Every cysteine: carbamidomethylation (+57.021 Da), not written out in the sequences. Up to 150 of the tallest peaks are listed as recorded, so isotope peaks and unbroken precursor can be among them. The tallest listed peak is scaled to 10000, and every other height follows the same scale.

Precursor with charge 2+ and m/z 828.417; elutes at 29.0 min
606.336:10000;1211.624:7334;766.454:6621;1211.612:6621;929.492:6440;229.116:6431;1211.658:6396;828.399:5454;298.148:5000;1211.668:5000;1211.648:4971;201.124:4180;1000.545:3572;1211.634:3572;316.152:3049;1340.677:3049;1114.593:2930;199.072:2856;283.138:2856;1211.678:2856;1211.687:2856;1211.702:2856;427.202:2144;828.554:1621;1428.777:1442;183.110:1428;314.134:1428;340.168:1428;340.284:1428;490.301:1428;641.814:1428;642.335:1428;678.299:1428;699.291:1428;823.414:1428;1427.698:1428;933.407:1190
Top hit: DLSEPNAYYLTITR (high)
PTMs: none
Calculated mass: 1654.8203 Da
Stretches of unproven order: D1-L2, Y9-L10, T11-R14
Identified fragments:
490.301 y4
766.454 y6
929.492 y7
1000.545 y8
1114.593 y9
1211.648 y10
606.336 y10 2+
1340.677 y11
1427.698 y12
229.116 b2
316.152 b3
298.148 b3-H2O
201.124 a2
283.138 internal-PNA
314.134 internal-SEP

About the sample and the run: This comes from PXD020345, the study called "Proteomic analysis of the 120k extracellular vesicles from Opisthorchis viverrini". Sample origin: Opisthorchis viverrini. Sample details: material: 120k extracellular vesicles from adult worm excretory/secretory products; medium: RPMI 1640 with 1% glucose; extract: intravesicular cargo proteins (sonication release); fraction: gel slice 3. Proteolysis was carried out with trypsin. Acquisition instrument: TripleTOF 6600.